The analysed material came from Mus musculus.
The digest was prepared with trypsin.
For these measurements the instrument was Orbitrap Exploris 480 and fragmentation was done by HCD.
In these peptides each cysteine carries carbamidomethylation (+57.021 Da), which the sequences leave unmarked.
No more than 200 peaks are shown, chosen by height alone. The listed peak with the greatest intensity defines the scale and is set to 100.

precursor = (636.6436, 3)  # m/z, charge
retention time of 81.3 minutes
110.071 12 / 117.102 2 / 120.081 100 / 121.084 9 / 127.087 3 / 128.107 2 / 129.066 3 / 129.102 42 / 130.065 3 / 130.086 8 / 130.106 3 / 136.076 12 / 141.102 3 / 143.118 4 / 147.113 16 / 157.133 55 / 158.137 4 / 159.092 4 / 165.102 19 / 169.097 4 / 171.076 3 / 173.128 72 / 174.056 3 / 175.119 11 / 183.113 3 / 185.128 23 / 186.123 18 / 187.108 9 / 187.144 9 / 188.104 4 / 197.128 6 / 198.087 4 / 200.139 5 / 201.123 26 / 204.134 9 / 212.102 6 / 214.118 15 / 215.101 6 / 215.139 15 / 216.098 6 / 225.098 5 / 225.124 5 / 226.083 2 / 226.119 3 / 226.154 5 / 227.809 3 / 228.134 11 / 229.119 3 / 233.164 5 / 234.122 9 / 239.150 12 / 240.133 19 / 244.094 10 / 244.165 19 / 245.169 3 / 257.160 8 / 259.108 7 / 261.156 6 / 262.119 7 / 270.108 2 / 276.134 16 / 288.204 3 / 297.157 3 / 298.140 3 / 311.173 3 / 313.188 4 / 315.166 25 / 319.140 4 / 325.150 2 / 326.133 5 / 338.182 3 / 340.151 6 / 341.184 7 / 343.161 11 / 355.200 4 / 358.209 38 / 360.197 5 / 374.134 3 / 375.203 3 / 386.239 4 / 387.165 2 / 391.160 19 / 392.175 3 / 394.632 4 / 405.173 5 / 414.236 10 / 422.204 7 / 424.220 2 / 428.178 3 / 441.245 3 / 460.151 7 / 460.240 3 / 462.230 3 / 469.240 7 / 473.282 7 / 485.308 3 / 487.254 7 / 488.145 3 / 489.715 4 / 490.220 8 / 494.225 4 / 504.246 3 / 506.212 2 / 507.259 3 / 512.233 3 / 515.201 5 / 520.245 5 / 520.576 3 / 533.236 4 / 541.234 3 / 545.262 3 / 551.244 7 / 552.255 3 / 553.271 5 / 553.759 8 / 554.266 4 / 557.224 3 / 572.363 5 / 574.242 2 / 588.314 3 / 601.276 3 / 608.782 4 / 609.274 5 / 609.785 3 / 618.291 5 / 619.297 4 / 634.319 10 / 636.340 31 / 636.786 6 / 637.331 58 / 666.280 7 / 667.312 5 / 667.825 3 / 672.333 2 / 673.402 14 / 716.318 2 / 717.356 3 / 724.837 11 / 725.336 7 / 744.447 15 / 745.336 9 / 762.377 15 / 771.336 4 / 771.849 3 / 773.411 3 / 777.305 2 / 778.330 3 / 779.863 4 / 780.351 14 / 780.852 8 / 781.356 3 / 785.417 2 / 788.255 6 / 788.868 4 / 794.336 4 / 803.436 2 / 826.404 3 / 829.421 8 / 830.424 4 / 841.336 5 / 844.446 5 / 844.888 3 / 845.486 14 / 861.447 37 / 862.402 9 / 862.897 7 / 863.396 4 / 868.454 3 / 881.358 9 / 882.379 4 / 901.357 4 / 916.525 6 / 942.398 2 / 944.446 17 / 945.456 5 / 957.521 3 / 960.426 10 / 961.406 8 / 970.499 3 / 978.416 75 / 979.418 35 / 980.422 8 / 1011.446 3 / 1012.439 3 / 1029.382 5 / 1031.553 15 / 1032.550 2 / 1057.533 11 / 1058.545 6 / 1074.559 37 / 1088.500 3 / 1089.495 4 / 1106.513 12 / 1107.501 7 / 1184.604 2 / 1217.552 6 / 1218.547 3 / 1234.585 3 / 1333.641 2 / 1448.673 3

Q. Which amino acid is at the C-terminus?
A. K, lysine.

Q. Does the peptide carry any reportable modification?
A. Modified: yes (dioxidation on W14).

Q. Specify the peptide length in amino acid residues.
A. Residues: 16.

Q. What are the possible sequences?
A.
1. ALFQDVQKPSQDEW(+31.99)GK: probable, 90%

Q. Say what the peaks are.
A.
120.081  F immonium
121.084  F immonium+i
129.102  y(1)-H2O
130.086  y(1)-NH3
130.106  y(1)-H2O+i
147.113  y(1)
157.133  a(2)
158.137  a(2)+i
159.092  W immonium
185.128  b(2)
186.123  y(2)-H2O
187.108  y(2)-NH3
204.134  y(2)
313.188  int(KPS)
343.161  int(QDV)
391.160  int(FQD)
405.173  y(3)-NH3
422.204  y(3)
428.178  int(PSQD)
441.245  int(QKPS)
489.715  y(8)²⁺
504.246  int(LFQD)
533.236  y(4)-H2O
551.244  y(4)
553.759  y(9)²⁺
554.266  y(9)²⁺+i
557.224  int(PSQDE)
608.782  y(10)-H2O²⁺
609.274  y(10)-NH3²⁺
666.280  y(5)
716.318  y(12)-NH3²⁺
724.837  y(12)²⁺
725.336  y(12)²⁺+i
777.305  y(6)-NH3
779.863  y(13)-H2O²⁺
780.351  y(13)-NH3²⁺
780.852  y(13)-NH3²⁺+i
781.356  y(13)-NH3²⁺+2i
788.868  y(13)²⁺
794.336  y(6)
862.402  y(14)²⁺
862.897  y(14)²⁺+i
863.396  y(14)²⁺+2i
881.358  y(7)
978.416  y(8)
979.418  y(8)+i
980.422  y(8)+2i
1088.500  y(9)-H2O
1089.495  y(9)-NH3
1106.513  y(9)
1217.552  y(10)-NH3
1218.547  y(10)-NH3+i
1234.585  y(10)
1333.641  y(11)
1448.673  y(12)

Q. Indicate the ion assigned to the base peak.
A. m/z 120.081 is F immonium: the immonium ion of phenylalanine.